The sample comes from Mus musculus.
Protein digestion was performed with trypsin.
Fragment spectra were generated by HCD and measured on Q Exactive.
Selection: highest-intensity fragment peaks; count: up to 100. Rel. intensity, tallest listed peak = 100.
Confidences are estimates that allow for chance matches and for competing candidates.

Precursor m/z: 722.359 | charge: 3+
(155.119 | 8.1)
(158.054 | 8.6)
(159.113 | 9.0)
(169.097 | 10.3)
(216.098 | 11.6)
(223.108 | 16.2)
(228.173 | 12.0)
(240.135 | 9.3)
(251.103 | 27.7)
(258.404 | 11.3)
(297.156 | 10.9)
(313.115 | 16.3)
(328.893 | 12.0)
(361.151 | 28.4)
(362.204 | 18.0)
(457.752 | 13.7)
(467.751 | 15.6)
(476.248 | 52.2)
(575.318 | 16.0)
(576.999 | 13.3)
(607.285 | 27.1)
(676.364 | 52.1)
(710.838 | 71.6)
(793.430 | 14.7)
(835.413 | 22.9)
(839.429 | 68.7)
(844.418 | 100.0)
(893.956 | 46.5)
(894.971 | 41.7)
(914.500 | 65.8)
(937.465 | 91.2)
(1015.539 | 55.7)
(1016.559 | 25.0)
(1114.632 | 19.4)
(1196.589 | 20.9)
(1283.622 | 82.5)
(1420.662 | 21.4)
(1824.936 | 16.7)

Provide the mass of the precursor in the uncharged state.
The calculation (m/z − 1.00728) × 3 returns 2164.055 Da.

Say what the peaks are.
mz,ion
362.204,y3
476.248,y4
575.318,y5
676.364,y6
839.429,y7
1196.589,y10
1283.622,y11
1420.662,y12
710.838,y12++
844.418,y15++
893.956,y16++
937.465,y17++
835.413,y15-H2O++
361.151,b4-H2O
216.098,int SQ
223.108,int YS-CO
251.103,int YS

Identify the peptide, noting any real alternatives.
GAYSVGPLHSDLEYTVNSQK - 99%

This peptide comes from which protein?
BOS complex subunit NOMO1 (Nomo1, Q6GQT9), residues 828 to 847.

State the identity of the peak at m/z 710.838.
The signal at m/z 710.838 is annotated y12++: the last 12 residues (HSDLEYTVNSQK), charge 2+.